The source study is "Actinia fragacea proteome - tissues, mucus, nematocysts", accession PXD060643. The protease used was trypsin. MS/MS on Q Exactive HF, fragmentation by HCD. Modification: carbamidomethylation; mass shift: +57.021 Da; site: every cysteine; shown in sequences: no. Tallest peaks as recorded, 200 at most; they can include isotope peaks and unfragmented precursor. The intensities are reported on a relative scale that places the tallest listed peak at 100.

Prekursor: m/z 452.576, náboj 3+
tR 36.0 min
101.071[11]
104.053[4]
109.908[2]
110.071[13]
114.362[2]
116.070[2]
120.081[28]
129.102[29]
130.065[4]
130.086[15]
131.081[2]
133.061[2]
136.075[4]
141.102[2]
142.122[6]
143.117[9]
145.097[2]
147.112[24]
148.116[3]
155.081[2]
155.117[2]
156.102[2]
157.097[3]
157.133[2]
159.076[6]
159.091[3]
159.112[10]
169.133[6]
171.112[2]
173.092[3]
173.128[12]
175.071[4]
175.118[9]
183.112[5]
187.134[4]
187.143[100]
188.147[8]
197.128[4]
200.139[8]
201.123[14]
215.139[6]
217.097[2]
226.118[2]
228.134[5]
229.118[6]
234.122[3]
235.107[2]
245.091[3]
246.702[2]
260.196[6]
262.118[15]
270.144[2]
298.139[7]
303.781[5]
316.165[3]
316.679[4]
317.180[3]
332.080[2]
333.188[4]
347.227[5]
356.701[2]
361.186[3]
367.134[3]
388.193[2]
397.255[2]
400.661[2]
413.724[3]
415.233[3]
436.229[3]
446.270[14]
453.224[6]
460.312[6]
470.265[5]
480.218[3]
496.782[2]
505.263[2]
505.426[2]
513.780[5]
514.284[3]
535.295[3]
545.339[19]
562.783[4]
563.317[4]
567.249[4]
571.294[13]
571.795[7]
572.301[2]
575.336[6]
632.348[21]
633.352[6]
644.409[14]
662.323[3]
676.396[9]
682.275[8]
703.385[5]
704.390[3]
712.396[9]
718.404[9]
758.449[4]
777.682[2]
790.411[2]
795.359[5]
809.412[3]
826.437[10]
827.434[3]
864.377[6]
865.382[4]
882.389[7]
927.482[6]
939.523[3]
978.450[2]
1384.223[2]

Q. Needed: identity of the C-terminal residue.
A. Lysine, written K.

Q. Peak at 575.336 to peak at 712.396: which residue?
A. The gap comes to 137.060. The residue that fits is histidine (H), residue mass 137.059.

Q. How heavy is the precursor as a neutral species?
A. 1354.706 Da, found by subtracting 1.00728 from the m/z and multiplying the difference by 3.

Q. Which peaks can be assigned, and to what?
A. 147.112 (y1), 260.196 (y2), 347.227 (y3), 460.312 (y4), 575.336 (y5), 712.396 (y6), 356.701 (y6^2), 826.437 (y7), 413.724 (y7^2), 939.523 (y8), 470.265 (y8^2), 513.780 (y9^2), 571.294 (y10^2), 215.139 (b2), 129.102 (y1-H2O), 130.086 (y1-NH3), 809.412 (y7-NH3), 505.263 (y9-NH3^2), 562.783 (y10-NH3^2), 197.128 (b2-H2O), 187.143 (a2), 367.134 (int(NHD)), 480.218 (int(LNHD)), 110.071 (immonium H), 148.116 (y1+i), 188.147 (a2+i), 514.284 (y9^2+i), 571.795 (y10^2+i), 572.301 (y10^2+2i), 827.434 (y7+i)

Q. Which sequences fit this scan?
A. TIDSLNHDLSLK (firm, 99%)

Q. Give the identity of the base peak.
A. The signal at m/z 187.143 corresponds to a2, namely the first 2 residues (TI), charge 1+, minus CO.